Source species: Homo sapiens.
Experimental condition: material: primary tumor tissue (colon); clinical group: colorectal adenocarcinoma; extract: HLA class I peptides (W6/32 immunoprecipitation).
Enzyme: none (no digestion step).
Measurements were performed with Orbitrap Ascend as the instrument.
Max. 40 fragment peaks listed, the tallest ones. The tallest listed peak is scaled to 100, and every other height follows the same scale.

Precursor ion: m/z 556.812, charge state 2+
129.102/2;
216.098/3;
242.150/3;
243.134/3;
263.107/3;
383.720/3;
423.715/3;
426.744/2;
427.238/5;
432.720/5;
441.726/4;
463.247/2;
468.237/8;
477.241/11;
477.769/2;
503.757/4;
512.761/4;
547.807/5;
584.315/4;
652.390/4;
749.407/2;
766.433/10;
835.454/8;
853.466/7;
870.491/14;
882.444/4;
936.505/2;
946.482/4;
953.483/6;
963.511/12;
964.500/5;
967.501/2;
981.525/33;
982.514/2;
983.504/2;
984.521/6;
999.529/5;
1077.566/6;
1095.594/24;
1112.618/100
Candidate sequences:
1) KPRAGAANSQL [0.99]
Molecular formula: C46H81N17O15
Species: Homo sapiens
Observed mass: 1111.609 Da
Order not shown by the fragments: P2-A7
What each peak is: 1112.618: p, 981.525: b10, 963.511: b10-H2O, 766.433: b8, 835.454: b9-H2O, 853.466: b9, 984.521: y10, 427.238: b9²⁺, 964.500: b10-NH3, 547.807: p-H2O²⁺, 652.390: b7, 243.134: y2-NH3, 383.720: b8²⁺, 242.150: y2-H2O, 967.501: y10-NH3, 749.407: b8-NH3